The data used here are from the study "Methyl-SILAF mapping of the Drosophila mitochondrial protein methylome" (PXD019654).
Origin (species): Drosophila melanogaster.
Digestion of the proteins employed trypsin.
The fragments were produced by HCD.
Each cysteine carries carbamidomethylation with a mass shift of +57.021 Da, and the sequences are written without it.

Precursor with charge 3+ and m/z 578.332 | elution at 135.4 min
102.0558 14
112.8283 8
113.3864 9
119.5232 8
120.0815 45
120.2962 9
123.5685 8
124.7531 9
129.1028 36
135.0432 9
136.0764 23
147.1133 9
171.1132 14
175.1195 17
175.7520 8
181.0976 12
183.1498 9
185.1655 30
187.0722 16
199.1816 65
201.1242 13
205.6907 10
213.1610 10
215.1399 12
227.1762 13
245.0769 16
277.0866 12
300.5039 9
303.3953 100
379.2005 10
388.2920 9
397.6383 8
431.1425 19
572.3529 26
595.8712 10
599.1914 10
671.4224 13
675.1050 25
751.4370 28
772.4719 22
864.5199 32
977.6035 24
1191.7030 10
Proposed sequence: LIDAEDVLIFTDLKK
Match probability: 99%
Also possible: -
Mods: none
Calculated mass: 1731.9659 Da
Intensity explained: 38%
Backbone bonds with an ion: 7 of 14
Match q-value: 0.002
Annotation: a2 (199.1816), Imm-F (120.0815), y1-H2O (129.1028), y7 (864.5199), y6 (751.4370), y8 (977.6035), int DAED (431.1425), Imm-E (102.0558), b2 (227.1762), y10 (1191.7030), y3 (388.2920), y1 (147.1133)